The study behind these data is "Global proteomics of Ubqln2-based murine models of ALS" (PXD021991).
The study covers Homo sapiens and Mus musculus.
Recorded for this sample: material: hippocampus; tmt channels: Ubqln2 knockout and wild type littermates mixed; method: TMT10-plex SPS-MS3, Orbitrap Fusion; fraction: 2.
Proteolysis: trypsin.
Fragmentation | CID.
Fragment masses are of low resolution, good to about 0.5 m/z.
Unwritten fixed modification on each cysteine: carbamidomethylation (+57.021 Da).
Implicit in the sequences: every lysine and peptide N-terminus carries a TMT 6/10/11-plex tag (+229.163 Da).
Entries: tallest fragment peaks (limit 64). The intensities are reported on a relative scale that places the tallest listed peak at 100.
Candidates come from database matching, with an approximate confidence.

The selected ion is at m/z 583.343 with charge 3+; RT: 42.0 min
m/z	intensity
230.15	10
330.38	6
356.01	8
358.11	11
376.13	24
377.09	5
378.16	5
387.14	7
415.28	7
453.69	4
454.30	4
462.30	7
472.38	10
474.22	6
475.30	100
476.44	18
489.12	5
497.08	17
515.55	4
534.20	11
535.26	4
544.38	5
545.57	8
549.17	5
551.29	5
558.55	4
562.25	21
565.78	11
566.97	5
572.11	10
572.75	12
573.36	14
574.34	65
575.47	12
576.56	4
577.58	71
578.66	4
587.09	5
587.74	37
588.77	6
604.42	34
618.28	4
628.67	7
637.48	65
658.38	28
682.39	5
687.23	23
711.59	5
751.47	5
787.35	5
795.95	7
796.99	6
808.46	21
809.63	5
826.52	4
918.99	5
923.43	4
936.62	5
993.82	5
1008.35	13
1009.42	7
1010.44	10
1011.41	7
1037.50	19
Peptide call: LEDAPPANHVVK, near certain
PTMs: only the fixed ones
Chemical formula: C73[13C]8H132N18[15N]2O22
Theoretical neutral mass: 1747.0034 Da
Cleavages seen: 8 of 11
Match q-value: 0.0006
Species: Mus musculus
Observed mass: 1747.007 Da
Residues the ladder does not order: L1-E2, D3-A4, P6-A7
Annotated peaks:
230.15	10	?
330.38	6	?
356.01	8	?
358.11	11	y1-H2O
376.13	24	y1
377.09	5	y1 isotope
378.16	5	?
387.14	7	?
415.28	7	?
453.69	4	?
454.30	4	b2-H2O
462.30	7	b7++
472.38	10	b2
474.22	6	?
475.30	100	y2
476.44	18	y2 isotope
489.12	5	?
497.08	17	y7++
515.55	4	?
534.20	11	?
535.26	4	?
544.38	5	?
545.57	8	?
549.17	5	?
551.29	5	?
558.55	4	?
562.25	21	?
565.78	11	?
566.97	5	?
572.11	10	?
572.75	12	?
573.36	14	?
574.34	65	y3
575.47	12	y3 isotope
576.56	4	?
577.58	71	prec-H2O+++
578.66	4	?
587.09	5	?
587.74	37	b9++
588.77	6	?
604.42	34	?
618.28	4	?
628.67	7	?
637.48	65	b10++
658.38	28	b4
682.39	5	?
687.23	23	b11++
711.59	5	y4
751.47	5	?
787.35	5	?
795.95	7	?
796.99	6	?
808.46	21	y5-NH3
809.63	5	y5-NH3 isotope
826.52	4	?
918.99	5	?
923.43	4	b7
936.62	5	?
993.82	5	?
1008.35	13	?
1009.42	7	?
1010.44	10	?
1011.41	7	?
1037.50	19	b8